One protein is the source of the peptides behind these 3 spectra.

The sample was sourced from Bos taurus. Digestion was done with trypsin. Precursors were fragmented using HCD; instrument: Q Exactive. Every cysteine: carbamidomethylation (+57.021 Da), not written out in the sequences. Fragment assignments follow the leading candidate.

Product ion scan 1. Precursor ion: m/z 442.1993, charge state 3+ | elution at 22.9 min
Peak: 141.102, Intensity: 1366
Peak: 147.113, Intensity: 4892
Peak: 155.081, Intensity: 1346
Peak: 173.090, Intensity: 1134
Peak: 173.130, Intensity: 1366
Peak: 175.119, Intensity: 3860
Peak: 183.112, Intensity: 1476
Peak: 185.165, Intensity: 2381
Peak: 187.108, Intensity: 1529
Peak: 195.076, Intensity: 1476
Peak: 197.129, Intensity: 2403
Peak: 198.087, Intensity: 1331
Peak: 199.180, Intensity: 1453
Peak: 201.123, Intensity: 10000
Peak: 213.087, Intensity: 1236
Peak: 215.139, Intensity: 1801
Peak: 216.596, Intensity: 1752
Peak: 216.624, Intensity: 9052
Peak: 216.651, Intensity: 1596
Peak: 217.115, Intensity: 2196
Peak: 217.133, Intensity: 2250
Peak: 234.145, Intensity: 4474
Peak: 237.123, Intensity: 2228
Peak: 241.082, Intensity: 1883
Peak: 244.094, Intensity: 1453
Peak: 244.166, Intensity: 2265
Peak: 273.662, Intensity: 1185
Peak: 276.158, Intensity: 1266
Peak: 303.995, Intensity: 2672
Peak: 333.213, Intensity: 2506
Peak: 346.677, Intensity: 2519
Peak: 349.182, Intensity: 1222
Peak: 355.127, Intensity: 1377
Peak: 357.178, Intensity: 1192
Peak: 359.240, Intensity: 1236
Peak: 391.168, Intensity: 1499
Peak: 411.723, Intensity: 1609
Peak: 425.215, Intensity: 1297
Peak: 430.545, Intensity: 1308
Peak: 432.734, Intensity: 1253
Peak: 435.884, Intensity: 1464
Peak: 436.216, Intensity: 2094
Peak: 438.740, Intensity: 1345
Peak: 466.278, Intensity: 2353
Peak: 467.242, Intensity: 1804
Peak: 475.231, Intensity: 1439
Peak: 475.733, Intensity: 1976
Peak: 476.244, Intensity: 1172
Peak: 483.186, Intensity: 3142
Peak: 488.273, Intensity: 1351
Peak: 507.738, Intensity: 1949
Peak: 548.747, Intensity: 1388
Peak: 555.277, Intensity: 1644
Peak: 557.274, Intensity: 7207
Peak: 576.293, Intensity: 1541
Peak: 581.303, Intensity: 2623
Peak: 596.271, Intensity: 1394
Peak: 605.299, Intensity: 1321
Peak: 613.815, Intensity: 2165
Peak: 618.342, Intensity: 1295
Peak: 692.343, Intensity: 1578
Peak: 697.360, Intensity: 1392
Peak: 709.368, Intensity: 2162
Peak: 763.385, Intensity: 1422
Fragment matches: [(147.113, "y1"), (201.123, "a2"), (217.115, "y2-NH3"), (234.145, "y2"), (333.213, "y3"), (349.182, "y6^2+"), (475.231, "y8^2+"), (548.747, "y9^2+"), (596.271, "y10-H2O^2+"), (697.360, "y6")]
Peptide: DIM[Oxidation]HDSNYVSK - almost certain

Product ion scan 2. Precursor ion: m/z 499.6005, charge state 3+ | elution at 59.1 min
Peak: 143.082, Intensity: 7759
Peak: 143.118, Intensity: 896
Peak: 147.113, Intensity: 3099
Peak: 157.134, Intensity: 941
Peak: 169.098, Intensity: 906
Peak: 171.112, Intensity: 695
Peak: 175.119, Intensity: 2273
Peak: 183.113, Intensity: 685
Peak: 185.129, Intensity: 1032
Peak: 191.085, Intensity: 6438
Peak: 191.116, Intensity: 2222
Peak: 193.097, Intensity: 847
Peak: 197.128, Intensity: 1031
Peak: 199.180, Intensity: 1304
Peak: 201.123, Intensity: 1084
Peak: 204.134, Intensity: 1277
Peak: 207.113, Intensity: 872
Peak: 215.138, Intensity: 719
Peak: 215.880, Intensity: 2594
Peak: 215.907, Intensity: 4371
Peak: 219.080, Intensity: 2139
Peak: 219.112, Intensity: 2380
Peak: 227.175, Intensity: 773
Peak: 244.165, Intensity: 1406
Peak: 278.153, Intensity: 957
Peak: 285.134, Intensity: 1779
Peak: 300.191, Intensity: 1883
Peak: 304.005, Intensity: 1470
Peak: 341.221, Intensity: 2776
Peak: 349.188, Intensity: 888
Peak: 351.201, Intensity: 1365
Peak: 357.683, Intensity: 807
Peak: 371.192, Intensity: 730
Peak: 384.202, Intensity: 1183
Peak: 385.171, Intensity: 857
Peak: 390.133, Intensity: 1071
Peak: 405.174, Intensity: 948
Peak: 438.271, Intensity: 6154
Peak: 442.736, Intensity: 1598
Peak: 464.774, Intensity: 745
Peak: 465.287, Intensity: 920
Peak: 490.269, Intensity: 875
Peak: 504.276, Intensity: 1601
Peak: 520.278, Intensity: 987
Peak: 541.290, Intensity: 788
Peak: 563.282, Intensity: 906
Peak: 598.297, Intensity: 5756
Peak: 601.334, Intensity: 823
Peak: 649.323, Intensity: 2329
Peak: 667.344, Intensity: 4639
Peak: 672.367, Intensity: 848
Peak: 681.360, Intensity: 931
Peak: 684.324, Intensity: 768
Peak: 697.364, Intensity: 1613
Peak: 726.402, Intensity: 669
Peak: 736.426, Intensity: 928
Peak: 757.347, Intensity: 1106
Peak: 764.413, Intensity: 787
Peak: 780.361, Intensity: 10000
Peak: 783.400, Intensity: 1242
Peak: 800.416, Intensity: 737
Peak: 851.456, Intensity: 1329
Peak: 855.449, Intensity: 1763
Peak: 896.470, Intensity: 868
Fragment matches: [(147.113, "y1"), (171.112, "y3^2+"), (244.165, "y2"), (285.134, "b2"), (341.221, "y3"), (349.188, "b6^2+"), (384.202, "b3"), (438.271, "y4"), (598.297, "b5"), (601.334, "y5"), (672.367, "y6"), (697.364, "b6"), (783.400, "y7-NH3")]
Peptide: HFVVDVQAYPPPK - almost certain

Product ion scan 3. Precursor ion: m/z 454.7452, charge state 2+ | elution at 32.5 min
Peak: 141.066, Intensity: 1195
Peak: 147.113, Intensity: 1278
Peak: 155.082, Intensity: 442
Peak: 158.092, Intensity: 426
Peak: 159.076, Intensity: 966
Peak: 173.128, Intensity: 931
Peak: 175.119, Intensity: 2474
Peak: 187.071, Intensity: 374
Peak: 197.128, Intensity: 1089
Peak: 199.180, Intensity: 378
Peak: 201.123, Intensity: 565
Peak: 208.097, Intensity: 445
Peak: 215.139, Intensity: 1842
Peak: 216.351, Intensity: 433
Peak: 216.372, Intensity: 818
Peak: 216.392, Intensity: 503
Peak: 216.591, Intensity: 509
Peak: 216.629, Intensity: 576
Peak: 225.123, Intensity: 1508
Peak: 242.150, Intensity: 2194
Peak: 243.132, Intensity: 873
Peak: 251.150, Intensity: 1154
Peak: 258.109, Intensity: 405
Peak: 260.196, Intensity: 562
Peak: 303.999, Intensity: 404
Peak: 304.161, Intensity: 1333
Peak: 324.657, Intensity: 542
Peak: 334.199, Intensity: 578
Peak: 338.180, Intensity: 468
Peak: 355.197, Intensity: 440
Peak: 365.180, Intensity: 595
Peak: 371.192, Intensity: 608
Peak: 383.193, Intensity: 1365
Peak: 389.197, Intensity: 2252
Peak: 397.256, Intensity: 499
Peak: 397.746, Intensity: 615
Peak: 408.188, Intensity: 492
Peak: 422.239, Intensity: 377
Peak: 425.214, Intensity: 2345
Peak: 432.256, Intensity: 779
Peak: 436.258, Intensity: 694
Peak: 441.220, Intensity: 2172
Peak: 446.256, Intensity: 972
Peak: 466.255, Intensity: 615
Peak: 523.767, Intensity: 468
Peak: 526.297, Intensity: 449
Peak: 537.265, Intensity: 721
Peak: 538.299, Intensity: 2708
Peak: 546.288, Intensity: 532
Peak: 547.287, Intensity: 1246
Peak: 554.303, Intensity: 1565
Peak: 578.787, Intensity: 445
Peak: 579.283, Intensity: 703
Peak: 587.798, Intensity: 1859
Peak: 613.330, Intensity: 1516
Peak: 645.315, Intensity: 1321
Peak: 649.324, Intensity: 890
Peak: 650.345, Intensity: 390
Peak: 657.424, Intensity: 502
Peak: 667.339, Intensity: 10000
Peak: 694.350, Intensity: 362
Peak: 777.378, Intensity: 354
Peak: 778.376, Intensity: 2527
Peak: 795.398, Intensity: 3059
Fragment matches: [(158.092, "y1-NH3"), (173.128, "internal IS-CO"), (175.119, "y1"), (201.123, "internal IS"), (215.139, "internal EI-CO"), (225.123, "b2-NH3"), (242.150, "b2"), (243.132, "internal EI"), (258.109, "internal QE"), (338.180, "y2"), (371.192, "b3"), (389.197, "y6-H2O^2+"), (408.188, "y3-NH3"), (425.214, "y3"), (538.299, "y4"), (649.324, "y5-H2O"), (667.339, "y5"), (778.376, "y6-NH3"), (795.398, "y6")]
Peptide: IQEISYR - almost certain

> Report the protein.
Platelet-derived growth factor receptor alpha (PDGFRA, A0A3Q1ME99).

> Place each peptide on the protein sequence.
HFVVDVQAYPPPK (334-346), IQEISYR (370-376), DIMHDSNYVSK (842-852).

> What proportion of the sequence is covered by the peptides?
31 of 1098 amino acid residues (3%).